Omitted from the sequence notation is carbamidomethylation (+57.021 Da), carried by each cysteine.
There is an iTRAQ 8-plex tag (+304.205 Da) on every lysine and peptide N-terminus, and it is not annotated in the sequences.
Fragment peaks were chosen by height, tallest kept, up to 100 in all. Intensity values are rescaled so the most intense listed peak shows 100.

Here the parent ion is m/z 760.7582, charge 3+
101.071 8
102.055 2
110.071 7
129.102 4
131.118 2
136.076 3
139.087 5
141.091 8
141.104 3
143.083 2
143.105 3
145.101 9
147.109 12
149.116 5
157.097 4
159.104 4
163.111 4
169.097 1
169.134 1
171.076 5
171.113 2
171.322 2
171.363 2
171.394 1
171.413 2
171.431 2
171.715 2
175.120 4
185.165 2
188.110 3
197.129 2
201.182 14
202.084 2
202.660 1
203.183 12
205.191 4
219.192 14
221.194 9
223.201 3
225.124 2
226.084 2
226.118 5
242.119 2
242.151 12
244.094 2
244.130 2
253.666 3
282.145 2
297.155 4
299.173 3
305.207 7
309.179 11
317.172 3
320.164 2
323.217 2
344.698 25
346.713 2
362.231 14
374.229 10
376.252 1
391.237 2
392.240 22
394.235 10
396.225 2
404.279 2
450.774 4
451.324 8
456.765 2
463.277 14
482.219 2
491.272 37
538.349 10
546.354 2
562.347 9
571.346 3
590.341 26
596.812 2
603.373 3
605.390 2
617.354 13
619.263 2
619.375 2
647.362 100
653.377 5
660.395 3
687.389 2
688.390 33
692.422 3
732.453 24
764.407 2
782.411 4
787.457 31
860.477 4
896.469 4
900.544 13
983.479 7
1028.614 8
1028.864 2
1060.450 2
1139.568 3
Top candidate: SPQAVLQLGVSNEDSK, very strong, 99%
Monoisotopic mass: 2279.2582 Da | Mass error: -2.4 ppm | Share of listed intensity explained: 27% | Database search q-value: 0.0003 | Residues the ladder does not order: P2-Q3, G9-V10
Marked peaks: 688.390 b4+ | 787.457 b5+ | 392.240 b1+ | 617.354 b3+ | 900.544 b6+ | 538.349 y2+ | 101.071 imm(Q) | 451.324 y1+ | 1028.614 b7+ | 983.479 y6+ | 653.377 y3+ | 226.118 int. GVS-H2O | 896.469 y5+ | 297.155 int. PQA | 782.411 y4+ | 1139.568 y8+ | 660.395 a4+ | 299.173 int. QAV | 396.225 int. PQAV | 764.407 y4-H2O+ | 102.055 imm(E) | 244.130 int. GVS

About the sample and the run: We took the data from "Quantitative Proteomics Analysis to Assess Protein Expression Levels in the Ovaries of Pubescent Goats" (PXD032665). Sample species: Capra hircus. Experimental condition: strain: Anhui white goat; material: ovary; itraq mix: prepubertal and pubertal ovaries. Enzyme: trypsin. Which instrument? Q Exactive HF.